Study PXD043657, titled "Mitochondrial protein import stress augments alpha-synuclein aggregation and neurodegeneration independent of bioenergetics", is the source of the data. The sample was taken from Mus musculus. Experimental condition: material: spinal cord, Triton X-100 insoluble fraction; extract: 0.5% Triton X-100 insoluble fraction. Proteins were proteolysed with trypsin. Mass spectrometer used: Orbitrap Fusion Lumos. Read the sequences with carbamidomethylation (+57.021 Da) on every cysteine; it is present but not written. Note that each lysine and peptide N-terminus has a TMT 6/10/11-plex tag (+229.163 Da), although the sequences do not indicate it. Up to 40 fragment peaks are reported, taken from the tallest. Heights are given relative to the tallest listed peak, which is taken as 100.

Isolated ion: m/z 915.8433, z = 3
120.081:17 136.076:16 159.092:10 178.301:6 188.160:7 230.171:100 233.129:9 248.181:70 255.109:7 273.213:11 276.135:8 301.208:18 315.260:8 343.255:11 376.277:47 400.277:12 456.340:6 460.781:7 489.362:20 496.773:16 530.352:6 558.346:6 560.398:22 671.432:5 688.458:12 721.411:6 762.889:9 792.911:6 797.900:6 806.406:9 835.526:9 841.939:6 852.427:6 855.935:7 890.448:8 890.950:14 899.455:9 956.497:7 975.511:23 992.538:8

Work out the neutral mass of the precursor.
Mass (neutral) 2744.508 Da, computed as (m/z − 1.00728) × 3.

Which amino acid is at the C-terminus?
Lysine [K].

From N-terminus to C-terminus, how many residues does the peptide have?
It has 21 residues.

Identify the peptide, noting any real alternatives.
AVTGYRDPYSGQSVSLFQALK
Estimated confidence: firm, 99%

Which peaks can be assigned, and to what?
120.08 is F immonium; 136.08 is Y immonium; 230.17 is whole tag; 273.21 is a1; 276.14 is int. FQ; 301.21 is b1; 376.28 is y1; 400.28 is b2; 489.36 is y2; 496.77 is b7++; 530.35 is a4; 558.35 is b4; 560.40 is y3; 671.43 is y4-NH3; 688.46 is y4; 721.41 is b5; 762.89 is b12++; 806.41 is b13++; 835.53 is y5; 855.94 is b14++; 890.45 is b15-H2O++; 890.95 is b15-H2O++ isotope; 899.46 is b15++; 975.51 is b7-NH3; 992.54 is b7

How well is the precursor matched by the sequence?
The error is +6.5 ppm, given a calculated m/z of 915.8374.

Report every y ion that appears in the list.
y1, y2, y3, y4 and y5.